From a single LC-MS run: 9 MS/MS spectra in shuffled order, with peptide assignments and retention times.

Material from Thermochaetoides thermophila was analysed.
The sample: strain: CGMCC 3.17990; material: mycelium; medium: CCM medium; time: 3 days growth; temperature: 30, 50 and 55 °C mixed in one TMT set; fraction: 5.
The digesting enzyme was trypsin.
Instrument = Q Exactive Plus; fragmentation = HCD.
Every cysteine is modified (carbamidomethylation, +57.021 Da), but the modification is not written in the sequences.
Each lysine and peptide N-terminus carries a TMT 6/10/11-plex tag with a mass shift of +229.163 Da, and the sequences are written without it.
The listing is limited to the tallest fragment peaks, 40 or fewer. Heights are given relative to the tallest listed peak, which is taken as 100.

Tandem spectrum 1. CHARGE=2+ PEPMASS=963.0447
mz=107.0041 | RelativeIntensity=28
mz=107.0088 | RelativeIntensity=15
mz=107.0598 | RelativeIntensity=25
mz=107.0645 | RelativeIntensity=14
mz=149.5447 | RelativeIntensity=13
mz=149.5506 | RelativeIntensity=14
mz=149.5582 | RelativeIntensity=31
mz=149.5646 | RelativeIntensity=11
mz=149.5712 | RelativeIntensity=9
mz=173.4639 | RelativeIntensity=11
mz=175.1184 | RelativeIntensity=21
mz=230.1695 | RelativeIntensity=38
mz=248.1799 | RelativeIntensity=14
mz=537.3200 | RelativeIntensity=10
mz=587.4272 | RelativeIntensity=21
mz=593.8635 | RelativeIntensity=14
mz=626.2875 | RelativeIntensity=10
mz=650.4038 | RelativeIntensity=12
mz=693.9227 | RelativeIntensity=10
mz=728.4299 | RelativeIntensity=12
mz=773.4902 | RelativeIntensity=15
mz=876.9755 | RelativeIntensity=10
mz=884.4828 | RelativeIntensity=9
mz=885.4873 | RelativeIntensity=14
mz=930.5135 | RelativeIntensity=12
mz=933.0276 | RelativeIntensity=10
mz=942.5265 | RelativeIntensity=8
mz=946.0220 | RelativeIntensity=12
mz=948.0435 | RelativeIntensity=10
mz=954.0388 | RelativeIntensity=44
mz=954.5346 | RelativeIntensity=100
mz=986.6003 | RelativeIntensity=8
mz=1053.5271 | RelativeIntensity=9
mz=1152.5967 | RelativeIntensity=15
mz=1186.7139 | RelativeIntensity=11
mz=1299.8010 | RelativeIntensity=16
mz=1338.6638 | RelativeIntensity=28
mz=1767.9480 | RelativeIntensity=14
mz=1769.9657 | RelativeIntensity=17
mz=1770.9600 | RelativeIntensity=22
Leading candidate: KGEVNSIISSYNR, confident
Fragment ions: 175.1184 [y1], 626.2875 [y5], 1053.5271 [y9], 1152.5967 [y10], 1338.6638 [y12], 587.4272 [b1], 773.4902 [b3], 986.6003 [b5], 537.3200 [b6^2], 1186.7139 [b7], 593.8635 [b7^2], 1299.8010 [b8], 650.4038 [b8^2], 693.9227 [b9^2], 728.4299 [b10-H2O^2], 954.0388 [precursor-H2O^2], 954.5346 [precursor-NH3^2], 230.1695 [whole tag]
RT (min): 19.9

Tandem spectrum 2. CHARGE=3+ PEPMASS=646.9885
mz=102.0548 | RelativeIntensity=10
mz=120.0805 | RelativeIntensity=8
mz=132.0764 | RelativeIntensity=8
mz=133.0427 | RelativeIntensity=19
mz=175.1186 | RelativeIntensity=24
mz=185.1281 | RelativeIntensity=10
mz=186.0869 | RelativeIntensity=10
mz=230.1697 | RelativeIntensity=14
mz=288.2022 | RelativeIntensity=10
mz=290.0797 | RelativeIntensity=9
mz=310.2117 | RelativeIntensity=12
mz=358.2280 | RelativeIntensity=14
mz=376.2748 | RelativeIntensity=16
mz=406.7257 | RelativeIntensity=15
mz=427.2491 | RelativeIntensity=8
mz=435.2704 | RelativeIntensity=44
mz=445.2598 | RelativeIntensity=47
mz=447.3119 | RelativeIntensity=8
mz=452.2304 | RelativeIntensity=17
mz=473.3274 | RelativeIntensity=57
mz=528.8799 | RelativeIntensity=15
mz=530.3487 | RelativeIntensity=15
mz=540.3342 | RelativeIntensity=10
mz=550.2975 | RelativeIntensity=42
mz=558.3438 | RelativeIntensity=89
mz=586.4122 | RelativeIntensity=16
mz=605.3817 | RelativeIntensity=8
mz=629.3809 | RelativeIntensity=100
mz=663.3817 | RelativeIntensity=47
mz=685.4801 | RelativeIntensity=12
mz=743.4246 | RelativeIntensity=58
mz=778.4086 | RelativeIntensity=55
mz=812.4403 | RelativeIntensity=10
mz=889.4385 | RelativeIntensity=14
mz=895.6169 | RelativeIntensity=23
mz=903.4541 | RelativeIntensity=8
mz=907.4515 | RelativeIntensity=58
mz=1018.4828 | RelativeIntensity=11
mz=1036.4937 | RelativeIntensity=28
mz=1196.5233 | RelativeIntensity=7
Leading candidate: QSLANCEEDLDFLR, fairly confident
Fragment ions: 175.1186 [y1], 288.2022 [y2], 435.2704 [y3], 550.2975 [y4], 663.3817 [y5], 778.4086 [y6], 907.4515 [y7], 1036.4937 [y8], 1196.5233 [y9], 358.2280 [b1], 445.2598 [b2], 558.3438 [b3], 629.3809 [b4], 743.4246 [b5], 903.4541 [b6], 889.4385 [y7-H2O], 1018.4828 [y8-H2O], 427.2491 [b2-H2O], 540.3342 [b3-H2O], 530.3487 [a3], 185.1281 [internal LA], 186.0869 [internal AN], 290.0797 [internal CE], 102.0548 [imm E], 120.0805 [imm F], 133.0427 [imm C(cam)], 230.1697 [whole tag]
RT (min): 28.0

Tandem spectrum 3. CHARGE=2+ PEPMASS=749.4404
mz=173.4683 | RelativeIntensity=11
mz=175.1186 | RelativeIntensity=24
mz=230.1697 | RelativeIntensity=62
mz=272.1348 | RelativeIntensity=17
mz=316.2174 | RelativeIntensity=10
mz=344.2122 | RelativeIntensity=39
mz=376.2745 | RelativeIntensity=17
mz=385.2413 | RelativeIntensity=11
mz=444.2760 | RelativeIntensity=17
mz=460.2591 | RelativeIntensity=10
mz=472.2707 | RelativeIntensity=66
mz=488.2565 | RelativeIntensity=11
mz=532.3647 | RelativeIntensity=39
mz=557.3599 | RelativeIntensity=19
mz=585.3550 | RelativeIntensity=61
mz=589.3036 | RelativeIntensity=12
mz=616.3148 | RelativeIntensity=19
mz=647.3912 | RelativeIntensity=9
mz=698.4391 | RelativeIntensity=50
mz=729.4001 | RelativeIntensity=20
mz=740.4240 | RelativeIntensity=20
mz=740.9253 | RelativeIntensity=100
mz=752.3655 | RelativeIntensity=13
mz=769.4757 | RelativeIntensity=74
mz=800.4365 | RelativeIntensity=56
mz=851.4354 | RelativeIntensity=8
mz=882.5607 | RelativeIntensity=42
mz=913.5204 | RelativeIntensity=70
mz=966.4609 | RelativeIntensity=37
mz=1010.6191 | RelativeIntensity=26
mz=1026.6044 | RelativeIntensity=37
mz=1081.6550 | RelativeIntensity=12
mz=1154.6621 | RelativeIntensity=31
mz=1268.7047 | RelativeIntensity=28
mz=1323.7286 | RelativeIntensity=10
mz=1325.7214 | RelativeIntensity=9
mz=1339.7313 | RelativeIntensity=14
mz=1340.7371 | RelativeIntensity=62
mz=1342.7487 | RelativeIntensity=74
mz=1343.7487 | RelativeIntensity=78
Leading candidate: NQIIAIQAQNR, confident
Fragment ions: 175.1186 [y1], 488.2565 [y4], 616.3148 [y5], 729.4001 [y6], 800.4365 [y7], 913.5204 [y8], 1026.6044 [y9], 1154.6621 [y10], 344.2122 [b1], 472.2707 [b2], 585.3550 [b3], 698.4391 [b4], 769.4757 [b5], 882.5607 [b6], 1010.6191 [b7], 1081.6550 [b8], 272.1348 [y2-NH3], 316.2174 [a1], 444.2760 [a2], 557.3599 [a3], 740.9253 [precursor-NH3^2], 230.1697 [whole tag]
RT (min): 16.6

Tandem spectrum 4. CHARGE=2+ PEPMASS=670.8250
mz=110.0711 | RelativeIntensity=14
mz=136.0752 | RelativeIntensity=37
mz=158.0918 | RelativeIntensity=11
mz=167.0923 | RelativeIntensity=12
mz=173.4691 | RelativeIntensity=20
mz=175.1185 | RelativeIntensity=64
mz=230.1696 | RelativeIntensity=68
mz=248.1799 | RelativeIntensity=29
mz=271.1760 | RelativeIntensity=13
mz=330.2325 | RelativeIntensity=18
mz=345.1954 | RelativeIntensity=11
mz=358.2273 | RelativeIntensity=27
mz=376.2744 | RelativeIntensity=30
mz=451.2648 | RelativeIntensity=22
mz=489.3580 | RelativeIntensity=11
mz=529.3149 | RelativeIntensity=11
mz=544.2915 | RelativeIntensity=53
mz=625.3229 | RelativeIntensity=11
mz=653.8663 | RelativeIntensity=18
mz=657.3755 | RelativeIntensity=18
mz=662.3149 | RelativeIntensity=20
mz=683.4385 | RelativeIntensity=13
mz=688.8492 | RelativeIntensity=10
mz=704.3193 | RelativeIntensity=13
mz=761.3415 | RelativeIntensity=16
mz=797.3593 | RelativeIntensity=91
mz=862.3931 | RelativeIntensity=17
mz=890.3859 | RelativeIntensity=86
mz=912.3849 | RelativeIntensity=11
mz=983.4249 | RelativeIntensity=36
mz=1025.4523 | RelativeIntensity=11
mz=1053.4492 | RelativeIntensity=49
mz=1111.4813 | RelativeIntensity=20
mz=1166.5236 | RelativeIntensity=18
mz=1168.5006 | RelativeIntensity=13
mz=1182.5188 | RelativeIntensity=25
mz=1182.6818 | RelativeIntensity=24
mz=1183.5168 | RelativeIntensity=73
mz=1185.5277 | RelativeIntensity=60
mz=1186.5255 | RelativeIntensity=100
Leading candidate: QADCGEYLR, confident
Fragment ions: 175.1185 [y1], 451.2648 [y3], 797.3593 [y6], 912.3849 [y7], 983.4249 [y8], 358.2273 [b1], 544.2915 [b3], 704.3193 [b4], 761.3415 [b5], 890.3859 [b6], 1053.4492 [b7], 1166.5236 [b8], 158.0918 [y1-NH3], 271.1760 [y2-NH3], 330.2325 [a1], 862.3931 [a6], 1025.4523 [a7], 662.3149 [precursor-NH3^2], 136.0752 [imm Y], 230.1696 [whole tag]
RT (min): 12.9

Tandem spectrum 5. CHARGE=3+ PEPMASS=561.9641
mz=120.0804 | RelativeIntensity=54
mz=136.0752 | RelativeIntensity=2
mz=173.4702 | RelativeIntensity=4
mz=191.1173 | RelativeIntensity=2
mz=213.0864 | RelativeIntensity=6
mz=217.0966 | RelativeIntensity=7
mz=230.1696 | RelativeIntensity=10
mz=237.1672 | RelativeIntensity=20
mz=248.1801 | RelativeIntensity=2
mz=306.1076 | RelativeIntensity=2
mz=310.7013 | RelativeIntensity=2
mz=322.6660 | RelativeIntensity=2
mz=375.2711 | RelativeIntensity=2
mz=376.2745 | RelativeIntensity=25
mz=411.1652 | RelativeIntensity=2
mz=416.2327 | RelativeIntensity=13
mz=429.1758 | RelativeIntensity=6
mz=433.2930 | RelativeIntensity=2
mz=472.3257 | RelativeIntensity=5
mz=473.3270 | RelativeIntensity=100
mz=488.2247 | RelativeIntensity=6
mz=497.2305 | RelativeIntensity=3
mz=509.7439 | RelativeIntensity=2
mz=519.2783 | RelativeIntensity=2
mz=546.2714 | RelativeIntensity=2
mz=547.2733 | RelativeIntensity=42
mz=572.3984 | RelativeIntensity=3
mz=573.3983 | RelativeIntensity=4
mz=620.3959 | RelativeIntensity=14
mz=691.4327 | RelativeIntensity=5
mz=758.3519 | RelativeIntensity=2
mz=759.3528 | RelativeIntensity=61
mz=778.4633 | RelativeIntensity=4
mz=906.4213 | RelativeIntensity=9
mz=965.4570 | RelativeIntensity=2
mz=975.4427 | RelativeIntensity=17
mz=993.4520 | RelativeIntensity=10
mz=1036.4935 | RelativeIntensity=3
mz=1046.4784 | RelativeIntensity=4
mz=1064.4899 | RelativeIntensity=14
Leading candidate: ADMPDFSAFPK, confident
Fragment ions: 376.2745 [y1], 473.3270 [y2], 237.1672 [y2^2], 620.3959 [y3], 310.7013 [y3^2], 691.4327 [y4], 778.4633 [y5], 416.2327 [b2], 547.2733 [b3], 759.3528 [b5], 906.4213 [b6], 993.4520 [b7], 1064.4899 [b8], 975.4427 [b7-H2O], 1046.4784 [b8-H2O], 519.2783 [a3], 965.4570 [a7], 1036.4935 [a8], 213.0864 [internal PD], 120.0804 [imm F], 230.1696 [whole tag]
RT (min): 28.5

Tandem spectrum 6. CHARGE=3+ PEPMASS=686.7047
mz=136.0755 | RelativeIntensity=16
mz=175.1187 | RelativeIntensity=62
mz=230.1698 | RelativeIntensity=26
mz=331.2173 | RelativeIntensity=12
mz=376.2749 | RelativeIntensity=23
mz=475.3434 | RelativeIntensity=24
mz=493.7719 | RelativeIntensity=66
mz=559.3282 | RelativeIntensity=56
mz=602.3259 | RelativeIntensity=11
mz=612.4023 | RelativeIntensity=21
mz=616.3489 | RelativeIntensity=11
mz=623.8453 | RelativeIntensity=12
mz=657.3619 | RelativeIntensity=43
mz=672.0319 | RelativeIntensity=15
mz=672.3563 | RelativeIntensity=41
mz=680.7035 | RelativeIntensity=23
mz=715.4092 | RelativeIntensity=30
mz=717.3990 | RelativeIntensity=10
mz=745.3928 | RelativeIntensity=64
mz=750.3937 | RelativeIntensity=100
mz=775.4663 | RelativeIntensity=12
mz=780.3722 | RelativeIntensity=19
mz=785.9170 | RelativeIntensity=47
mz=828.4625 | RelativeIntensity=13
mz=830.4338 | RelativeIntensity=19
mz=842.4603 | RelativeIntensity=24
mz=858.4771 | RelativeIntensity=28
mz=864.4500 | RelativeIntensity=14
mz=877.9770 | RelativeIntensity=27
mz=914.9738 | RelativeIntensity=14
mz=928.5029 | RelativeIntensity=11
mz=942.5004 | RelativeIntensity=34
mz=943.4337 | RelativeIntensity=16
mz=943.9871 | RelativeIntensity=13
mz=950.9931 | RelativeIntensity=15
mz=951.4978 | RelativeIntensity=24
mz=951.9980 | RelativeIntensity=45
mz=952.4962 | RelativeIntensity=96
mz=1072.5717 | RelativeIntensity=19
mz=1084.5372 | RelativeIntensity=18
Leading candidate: TIDGELVDRDINLAER, confident
Fragment ions: 175.1187 [y1], 602.3259 [y5], 715.4092 [y6], 830.4338 [y7], 493.7719 [y8^2], 657.3619 [y11^2], 750.3937 [y13^2], 864.4500 [y15^2], 331.2173 [b1], 559.3282 [b3], 616.3489 [b4], 745.3928 [b5], 858.4771 [b6], 1072.5717 [b8], 672.3563 [b10^2], 785.9170 [b12^2], 842.4603 [b13^2], 877.9770 [b14^2], 942.5004 [b15^2], 1084.5372 [y9-NH3], 717.3990 [a5], 680.7035 [precursor-H2O^3], 230.1698 [whole tag]
RT (min): 23.2

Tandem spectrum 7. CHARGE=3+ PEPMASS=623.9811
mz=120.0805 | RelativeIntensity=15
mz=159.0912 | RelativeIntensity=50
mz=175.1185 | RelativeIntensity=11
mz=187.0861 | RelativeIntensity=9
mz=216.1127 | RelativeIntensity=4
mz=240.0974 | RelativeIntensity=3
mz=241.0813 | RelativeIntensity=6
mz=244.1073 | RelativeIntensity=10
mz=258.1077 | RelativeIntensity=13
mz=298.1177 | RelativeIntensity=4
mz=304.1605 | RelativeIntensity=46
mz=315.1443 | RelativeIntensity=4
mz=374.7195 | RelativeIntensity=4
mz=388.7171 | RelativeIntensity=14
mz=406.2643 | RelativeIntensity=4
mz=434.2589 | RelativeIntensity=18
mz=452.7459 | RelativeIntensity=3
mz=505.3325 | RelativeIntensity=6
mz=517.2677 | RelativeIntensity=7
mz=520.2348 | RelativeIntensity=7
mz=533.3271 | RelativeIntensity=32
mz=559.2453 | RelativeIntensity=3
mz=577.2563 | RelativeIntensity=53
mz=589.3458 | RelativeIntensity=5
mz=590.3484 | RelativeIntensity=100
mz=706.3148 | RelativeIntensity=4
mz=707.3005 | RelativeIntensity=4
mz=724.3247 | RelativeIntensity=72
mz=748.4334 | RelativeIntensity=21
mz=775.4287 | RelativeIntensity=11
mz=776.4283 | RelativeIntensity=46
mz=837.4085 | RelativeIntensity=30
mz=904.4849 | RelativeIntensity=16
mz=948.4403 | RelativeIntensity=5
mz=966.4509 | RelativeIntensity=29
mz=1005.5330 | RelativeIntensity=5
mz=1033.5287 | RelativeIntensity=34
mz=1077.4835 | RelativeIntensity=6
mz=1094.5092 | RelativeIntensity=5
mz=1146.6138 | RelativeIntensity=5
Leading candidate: GFVGWQELFGTDER, confident
Fragment ions: 175.1185 [y1], 304.1605 [y2], 520.2348 [y4], 577.2563 [y5], 724.3247 [y6], 837.4085 [y7], 966.4509 [y8], 1094.5092 [y9], 434.2589 [b2], 533.3271 [b3], 590.3484 [b4], 776.4283 [b5], 904.4849 [b6], 1033.5287 [b7], 1146.6138 [b8], 559.2453 [y5-H2O], 706.3148 [y6-H2O], 707.3005 [y6-NH3], 948.4403 [y8-H2O], 1077.4835 [y9-NH3], 406.2643 [a2], 505.3325 [a3], 748.4334 [a5], 1005.5330 [a7], 216.1127 [internal GW-CO], 240.0974 [internal QE-H2O], 244.1073 [internal GW], 258.1077 [internal QE], 315.1443 [internal WQ], 120.0805 [imm F], 159.0912 [imm W]
RT (min): 33.8

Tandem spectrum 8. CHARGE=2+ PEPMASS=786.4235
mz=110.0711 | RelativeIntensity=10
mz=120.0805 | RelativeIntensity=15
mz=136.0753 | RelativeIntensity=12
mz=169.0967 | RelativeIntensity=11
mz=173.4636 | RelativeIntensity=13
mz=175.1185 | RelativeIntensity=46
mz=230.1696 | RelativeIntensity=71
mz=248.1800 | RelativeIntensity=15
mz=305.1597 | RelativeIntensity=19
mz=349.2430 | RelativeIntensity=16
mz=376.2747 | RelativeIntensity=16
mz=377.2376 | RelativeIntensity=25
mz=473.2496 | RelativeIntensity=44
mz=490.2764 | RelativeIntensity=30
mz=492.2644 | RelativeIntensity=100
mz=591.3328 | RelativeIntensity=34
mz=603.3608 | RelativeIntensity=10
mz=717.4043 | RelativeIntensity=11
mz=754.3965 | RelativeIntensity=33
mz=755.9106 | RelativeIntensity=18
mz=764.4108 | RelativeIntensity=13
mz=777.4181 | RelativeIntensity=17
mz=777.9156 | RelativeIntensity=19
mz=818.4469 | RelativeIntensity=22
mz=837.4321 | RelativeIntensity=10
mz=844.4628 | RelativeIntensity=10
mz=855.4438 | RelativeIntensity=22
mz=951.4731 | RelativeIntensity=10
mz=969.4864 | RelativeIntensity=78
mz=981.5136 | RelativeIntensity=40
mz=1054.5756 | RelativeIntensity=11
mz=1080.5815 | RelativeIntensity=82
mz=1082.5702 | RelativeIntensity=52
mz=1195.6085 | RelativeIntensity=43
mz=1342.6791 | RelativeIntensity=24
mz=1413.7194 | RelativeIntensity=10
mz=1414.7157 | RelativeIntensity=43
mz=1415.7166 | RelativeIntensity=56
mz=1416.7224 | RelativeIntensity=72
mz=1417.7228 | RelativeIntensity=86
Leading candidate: FDVYTNLPAFR, confident
Fragment ions: 175.1185 [y1], 490.2764 [y4], 603.3608 [y5], 717.4043 [y6], 818.4469 [y7], 981.5136 [y8], 1080.5815 [y9], 1195.6085 [y10], 377.2376 [b1], 492.2644 [b2], 591.3328 [b3], 754.3965 [b4], 855.4438 [b5], 969.4864 [b6], 1082.5702 [b7], 305.1597 [y2-NH3], 473.2496 [y4-NH3], 837.4321 [b5-H2O], 951.4731 [b6-H2O], 349.2430 [a1], 1054.5756 [a7], 777.4181 [precursor-H2O^2], 777.9156 [precursor-NH3^2], 169.0967 [internal PA], 120.0805 [imm F], 136.0753 [imm Y], 230.1696 [whole tag]
RT (min): 31.5

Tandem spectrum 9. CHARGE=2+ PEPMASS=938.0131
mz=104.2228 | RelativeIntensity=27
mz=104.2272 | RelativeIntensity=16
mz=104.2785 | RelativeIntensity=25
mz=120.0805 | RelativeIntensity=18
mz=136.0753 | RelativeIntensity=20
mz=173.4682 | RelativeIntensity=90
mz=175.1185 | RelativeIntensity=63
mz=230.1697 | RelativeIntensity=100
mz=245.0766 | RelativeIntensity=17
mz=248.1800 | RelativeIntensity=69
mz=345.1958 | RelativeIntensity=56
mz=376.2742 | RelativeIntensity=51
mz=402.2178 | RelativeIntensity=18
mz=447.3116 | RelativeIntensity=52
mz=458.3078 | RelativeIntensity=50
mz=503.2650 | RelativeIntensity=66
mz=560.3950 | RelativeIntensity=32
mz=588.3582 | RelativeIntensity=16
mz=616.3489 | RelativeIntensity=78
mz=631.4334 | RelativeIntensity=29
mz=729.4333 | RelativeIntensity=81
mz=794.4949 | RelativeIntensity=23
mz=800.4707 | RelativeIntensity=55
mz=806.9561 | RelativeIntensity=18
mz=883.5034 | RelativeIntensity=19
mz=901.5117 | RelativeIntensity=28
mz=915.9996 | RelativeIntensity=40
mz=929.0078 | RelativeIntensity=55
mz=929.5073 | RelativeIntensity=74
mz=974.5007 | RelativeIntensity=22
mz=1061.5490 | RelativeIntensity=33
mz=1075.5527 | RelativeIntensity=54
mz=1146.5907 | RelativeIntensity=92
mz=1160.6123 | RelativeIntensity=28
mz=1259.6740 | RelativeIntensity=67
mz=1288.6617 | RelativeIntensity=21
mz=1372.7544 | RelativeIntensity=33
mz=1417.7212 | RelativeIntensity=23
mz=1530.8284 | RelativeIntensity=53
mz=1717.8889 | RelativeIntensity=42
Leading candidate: DGTLLATCVQEGLIR, confident
Fragment ions: 175.1185 [y1], 458.3078 [y4], 974.5007 [y8], 1075.5527 [y9], 1146.5907 [y10], 1259.6740 [y11], 1372.7544 [y12], 1530.8284 [y14], 345.1958 [b1], 402.2178 [b2], 503.2650 [b3], 616.3489 [b4], 729.4333 [b5], 800.4707 [b6], 901.5117 [b7], 1061.5490 [b8], 1160.6123 [b9], 1288.6617 [b10], 1417.7212 [b11], 883.5034 [b7-H2O], 588.3582 [a4], 929.0078 [precursor-H2O^2], 230.1697 [whole tag], 929.5073 [precursor-H2O^2 iso1]
RT (min): 28.1